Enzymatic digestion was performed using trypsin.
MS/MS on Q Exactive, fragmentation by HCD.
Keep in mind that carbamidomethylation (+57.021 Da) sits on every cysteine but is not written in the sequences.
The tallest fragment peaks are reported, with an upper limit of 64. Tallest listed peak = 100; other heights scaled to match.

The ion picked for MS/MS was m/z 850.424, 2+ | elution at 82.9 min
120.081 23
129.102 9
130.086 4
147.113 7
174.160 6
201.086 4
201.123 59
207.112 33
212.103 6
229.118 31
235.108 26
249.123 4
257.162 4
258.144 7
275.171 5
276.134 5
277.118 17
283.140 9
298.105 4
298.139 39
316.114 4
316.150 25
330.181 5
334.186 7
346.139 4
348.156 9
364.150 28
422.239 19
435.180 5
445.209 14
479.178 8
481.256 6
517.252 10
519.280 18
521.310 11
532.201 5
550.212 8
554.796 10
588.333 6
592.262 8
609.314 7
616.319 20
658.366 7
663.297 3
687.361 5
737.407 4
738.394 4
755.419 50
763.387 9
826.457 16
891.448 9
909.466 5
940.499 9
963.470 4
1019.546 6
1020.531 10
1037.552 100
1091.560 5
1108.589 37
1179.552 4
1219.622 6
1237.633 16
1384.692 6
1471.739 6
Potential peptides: no confident match